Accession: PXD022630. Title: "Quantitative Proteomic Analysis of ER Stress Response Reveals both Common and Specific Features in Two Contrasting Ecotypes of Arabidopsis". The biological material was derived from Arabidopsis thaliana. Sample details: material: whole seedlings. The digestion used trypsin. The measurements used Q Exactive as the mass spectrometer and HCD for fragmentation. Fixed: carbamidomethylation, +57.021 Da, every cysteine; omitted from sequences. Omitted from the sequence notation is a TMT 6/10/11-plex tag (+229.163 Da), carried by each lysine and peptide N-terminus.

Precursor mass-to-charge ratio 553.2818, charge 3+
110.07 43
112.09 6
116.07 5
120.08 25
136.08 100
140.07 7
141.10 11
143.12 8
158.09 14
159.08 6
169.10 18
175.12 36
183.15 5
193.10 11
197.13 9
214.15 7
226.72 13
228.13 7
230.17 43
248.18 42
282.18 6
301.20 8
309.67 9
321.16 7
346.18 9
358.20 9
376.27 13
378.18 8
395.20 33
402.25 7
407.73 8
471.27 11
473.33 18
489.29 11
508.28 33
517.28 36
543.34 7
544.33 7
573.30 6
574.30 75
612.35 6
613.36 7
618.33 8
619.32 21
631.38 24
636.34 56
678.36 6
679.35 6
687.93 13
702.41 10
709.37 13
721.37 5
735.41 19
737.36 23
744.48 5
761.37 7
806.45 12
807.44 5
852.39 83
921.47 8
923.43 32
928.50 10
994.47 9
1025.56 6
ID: ATDGYDAVQIGYR
Reliability: 0.99
Chemical formula: C70[13C]4H113N18[15N]O24 | Calculated mass: 1656.8310 Da | Mass error: -4.5 ppm | Bonds covered: 11 of 12 | Precursor neutral mass: 1656.824 Da | Peptide ends: one end was not made by the enzyme | Stretches of unproven order: G11-Y12
Identified fragments:
- 112.09: imm. R-NH3
- 136.08: imm. Y
- 158.09: y1-NH3
- 175.12: y1
- 228.13: int. VQ
- 230.17: cleaved tag
- 301.20: b1
- 321.16: y2-NH3
- 378.18: y3-NH3
- 395.20: y3
- 402.25: b2
- 489.29: a3
- 508.28: y4
- 517.28: b3
- 574.30: b4
- 619.32: y5-NH3
- 636.34: y5
- 709.37: a5
- 735.41: y6
- 737.36: b5
- 806.45: y7
- 807.44: y7 iso1
- 852.39: b6
- 921.47: y8
- 923.43: b7